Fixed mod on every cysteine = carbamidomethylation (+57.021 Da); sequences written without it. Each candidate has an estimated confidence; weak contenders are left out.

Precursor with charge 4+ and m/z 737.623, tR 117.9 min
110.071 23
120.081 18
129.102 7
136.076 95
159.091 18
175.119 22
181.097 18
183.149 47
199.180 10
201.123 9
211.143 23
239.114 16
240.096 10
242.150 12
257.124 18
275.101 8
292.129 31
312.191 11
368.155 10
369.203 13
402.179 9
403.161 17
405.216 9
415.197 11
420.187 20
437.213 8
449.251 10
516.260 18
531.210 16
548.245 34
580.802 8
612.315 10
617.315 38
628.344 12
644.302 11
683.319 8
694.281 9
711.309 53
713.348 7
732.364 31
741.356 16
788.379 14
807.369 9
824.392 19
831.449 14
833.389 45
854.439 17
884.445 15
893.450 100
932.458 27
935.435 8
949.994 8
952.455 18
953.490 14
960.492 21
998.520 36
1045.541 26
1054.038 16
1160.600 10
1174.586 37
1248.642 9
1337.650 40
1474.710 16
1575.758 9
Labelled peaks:
175.12: y(1) +R
369.20: y(3) +GH
617.32: y(5) +TF
833.39: y(7) +TD
932.46: y(8) +V
1045.54: y(9) +L
1174.59: y(10) +E
1337.65: y(11) +Y
1474.71: y(12) +H
1575.76: y(13) +T
788.38: y(13)^2+
893.45: y(15)^2+ +PL
949.99: y(16)^2+ +L
998.52: y(17)^2+ +P
292.13: b(2) +YQ
420.19: b(3) +Q
548.25: b(4) +Q
711.31: b(5) +Y
824.39: b(6) +L
952.46: b(7) +Q
884.45: y(15)-H2O^2+
1054.04: y(18)-NH3^2+
275.10: b(2)-NH3
402.18: b(3)-H2O
403.16: b(3)-NH3
694.28: b(5)-NH3
807.37: b(6)-NH3
935.44: b(7)-NH3
683.32: a(5)
183.15: internal-PL-CO
201.12: internal-VT
211.14: internal-PL
239.11: internal-TH
242.15: internal-LQ
257.12: internal-QQ
312.19: internal-PLT
405.22: internal-QYL
449.25: internal-PLTH
612.32: internal-PLTHY
741.36: internal-PLTHYE
110.07: imm H
120.08: imm F
136.08: imm Y
Putative peptide: YQQQYLQPLPLTHYELVTDTFGHR
Probability correct: 0.99
Modifications: none
Elemental formula: C136H199N35O39
Bonds covered: 18 of 23
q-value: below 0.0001
Taxon: Mus musculus
Neutral mass: 2946.463 Da
Order not fixed by the main ion series: Y1-Q2, P10-L11, T18-D19, T20-F21, G22-H23

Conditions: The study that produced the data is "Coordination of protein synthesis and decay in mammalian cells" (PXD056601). Derived from Mus musculus. Digested with trypsin. Precursors were fragmented using HCD; instrument: Orbitrap Exploris 480.